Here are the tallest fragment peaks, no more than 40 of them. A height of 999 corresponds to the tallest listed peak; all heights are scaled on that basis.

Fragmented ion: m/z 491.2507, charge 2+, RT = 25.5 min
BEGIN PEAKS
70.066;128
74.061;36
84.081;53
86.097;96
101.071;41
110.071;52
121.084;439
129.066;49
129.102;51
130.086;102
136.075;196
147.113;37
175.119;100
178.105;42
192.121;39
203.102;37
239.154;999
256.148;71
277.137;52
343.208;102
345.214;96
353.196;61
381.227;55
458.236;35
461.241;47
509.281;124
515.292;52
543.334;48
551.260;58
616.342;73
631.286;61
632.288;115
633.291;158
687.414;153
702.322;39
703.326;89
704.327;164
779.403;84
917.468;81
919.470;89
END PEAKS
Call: TTYTSVGPR
Match confidence: fairly high, 90%
Elemental formula: C42H68N12O15; Calculated monoisotopic mass: 980.4927 Da; Precursor mass error: -6.0 ppm; Matched intensity: 16%; Cleavages seen: 4 of 8
Interpreted peaks: immonium Y (136.075), immonium P (70.066), y1 (175.119), y7 (779.403), y6 (616.342), y5 (515.292), b2 (203.102), a1 (74.061)

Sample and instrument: Taxon: Schistosoma mansoni. Sample details: material: male posterior third (back end); time: adult, 45 days after mouse infection; sex: male. Digest: trypsin.